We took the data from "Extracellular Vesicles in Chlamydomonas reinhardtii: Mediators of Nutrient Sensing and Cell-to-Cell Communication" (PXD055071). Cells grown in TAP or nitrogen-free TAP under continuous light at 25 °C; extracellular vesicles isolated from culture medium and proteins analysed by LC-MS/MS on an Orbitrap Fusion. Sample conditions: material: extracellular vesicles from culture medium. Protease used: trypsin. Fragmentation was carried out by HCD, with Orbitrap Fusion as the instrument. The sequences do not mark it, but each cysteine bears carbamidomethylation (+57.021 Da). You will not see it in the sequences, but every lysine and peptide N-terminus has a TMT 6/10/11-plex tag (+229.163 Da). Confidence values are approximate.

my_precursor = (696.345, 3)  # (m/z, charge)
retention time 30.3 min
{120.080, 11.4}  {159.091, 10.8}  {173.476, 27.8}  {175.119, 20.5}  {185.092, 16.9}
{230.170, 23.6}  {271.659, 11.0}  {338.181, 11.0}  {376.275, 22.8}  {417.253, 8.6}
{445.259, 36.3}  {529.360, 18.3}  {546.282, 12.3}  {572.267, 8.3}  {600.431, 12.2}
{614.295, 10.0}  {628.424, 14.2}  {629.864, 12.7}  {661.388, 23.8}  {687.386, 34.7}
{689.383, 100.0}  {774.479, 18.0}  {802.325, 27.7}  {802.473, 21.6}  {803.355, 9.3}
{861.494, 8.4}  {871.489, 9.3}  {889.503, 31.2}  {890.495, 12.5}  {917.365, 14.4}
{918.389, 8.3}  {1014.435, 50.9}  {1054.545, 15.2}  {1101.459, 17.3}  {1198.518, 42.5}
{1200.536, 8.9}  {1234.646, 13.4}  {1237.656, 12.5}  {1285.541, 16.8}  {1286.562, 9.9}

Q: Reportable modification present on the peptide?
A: No reportable modification.

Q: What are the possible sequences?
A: {"GGTPFISPSPDGMFEYR": "near certain, 99%"}

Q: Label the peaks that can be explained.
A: b5 689.383; y8 1014.435; y10 1198.518; b3 445.259; b7 889.503; a5 661.388; cleaved tag 230.170; b6 802.473; y1 175.119; y9 1101.459; internal-SP 185.092; y11 1285.541; y7 917.365; immonium F 120.080; y2 338.181; y4 614.295; b7-18 871.489

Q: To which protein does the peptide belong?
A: FAS1 domain-containing protein (CHLRE_16g693950v5, A0A2K3CSC7), residues 750 to 766.